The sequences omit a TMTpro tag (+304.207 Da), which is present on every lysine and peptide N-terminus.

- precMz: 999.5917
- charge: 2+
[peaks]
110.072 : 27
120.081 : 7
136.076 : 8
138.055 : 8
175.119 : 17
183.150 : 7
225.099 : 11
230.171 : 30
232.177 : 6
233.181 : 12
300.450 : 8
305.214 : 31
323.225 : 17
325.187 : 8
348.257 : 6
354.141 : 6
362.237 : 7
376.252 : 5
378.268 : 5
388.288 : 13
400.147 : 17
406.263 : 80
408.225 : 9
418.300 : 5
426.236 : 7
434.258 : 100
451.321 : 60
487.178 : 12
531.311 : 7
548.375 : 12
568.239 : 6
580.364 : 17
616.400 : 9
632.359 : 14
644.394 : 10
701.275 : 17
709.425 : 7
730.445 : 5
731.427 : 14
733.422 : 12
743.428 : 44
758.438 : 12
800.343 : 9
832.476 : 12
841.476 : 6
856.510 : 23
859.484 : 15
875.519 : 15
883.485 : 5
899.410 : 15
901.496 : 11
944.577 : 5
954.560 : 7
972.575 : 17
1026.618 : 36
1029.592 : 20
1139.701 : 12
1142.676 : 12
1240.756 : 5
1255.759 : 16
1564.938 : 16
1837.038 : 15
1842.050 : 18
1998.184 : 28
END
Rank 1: EPLNTIGLIYEK, 99%
Theoretical neutral mass: 1997.1694 Da
Backbone bonds with an ion: 11 of 11
Protein match: Serine/threonine-protein kinase TBK1 (TBK1, Q9UHD2)
Taxon: Homo sapiens
Observed mass: 1997.169 Da
Order not shown by the fragments: none
Fragment annotation: b1 at 434.258 | a1 at 406.263 | y1 at 451.321 | y3 at 743.428 | y6 at 1026.618 | whole tag at 305.214 | parent at 1998.184 | y4 at 856.510 | b7 at 1029.592 | y2 at 580.364 | b6 at 972.575 | y11 at 1564.938 | b9 at 1255.759 | b5 at 859.484 | b4 at 758.438 | b8 at 1142.676 | y7 at 1139.701 | b3 at 644.394 | a3 at 616.400 | internal PLN at 325.187 | Imm-Y at 136.076 | internal PLNT at 426.236 | b6-H2O at 954.560 | b2 at 531.311 | b5-H2O at 841.476 | a4 at 730.445 | a6 at 944.577 | y8 at 1240.756

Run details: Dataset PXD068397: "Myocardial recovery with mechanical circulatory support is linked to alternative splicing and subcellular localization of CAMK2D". The sample analysed here came from Homo sapiens. For digestion, trypsin was used. Mass spectrometer: Q Exactive HF-X. Fragment m/z values are singly charged equivalents where a charge could be assigned, and as recorded otherwise.